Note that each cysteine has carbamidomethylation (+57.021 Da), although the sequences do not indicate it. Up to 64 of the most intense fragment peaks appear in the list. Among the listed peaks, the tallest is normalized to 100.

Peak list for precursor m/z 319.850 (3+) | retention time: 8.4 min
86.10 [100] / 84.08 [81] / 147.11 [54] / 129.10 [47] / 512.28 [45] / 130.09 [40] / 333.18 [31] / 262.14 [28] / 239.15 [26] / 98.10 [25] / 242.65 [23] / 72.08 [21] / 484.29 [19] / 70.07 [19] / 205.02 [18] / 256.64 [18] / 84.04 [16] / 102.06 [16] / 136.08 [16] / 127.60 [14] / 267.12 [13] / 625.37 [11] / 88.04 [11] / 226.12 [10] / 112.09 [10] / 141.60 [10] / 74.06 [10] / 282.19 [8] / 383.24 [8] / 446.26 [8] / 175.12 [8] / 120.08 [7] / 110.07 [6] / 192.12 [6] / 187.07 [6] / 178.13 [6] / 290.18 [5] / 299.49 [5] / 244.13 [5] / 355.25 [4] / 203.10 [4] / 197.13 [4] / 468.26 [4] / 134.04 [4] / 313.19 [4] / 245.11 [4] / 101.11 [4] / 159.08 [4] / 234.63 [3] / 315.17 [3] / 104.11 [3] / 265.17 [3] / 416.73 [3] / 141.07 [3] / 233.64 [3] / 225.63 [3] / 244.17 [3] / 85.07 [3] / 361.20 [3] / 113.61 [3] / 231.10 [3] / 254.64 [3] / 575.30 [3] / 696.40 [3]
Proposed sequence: [+26.0157]-VRTELADK
Assignment confidence: 90%
Modifications: an acetaldehyde adduct on the N-terminus
Cleavages seen: 7 of 7
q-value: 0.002
Measured neutral mass: 956.528 Da
Order not shown by the fragments: none
Peak annotations:
immonium V: 72.08
y1++: 74.06
immonium E-H2O: 84.04
immonium K-NH3: 84.08
immonium L/I: 86.10
immonium D: 88.04
a1: 98.10
immonium K: 101.11
immonium E: 102.06
immonium R-NH3: 112.09
y1-H2O: 129.10
y1-NH3: 130.09
b2++: 141.60
y1: 147.11
int(AD-CO): 159.08
int(AD): 187.07
b3++: 192.12
int(TE-CO): 203.10
int(TE): 231.10
y2-H2O: 244.13
y2-NH3: 245.11
b4++: 256.64
y2: 262.14
b2-NH3: 265.17
b2: 282.19
b5++: 313.19
y3-H2O: 315.17
y3: 333.18
a3: 355.25
b3: 383.24
y7++: 416.73
y4: 446.26
a4: 484.29
b4: 512.28
y5: 575.30
b5: 625.37
b6: 696.40

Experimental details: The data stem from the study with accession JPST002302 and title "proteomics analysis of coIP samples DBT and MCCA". The specimen is from Mus musculus. Co-immunoprecipitation proteomics from mouse hearts to examine interaction partners of BCKDH complex component DBT and of MCCA in wild type versus mitolnc-deficient mice. Specific antibody pull-downs are compared with IgG control pull-downs, with three biological replicates per group, each analysed as several runs. Recorded for this sample: treatment: IgG control pull-down. Digestion protease: trypsin. The instrument was Q Exactive, and the fragmentation method was HCD.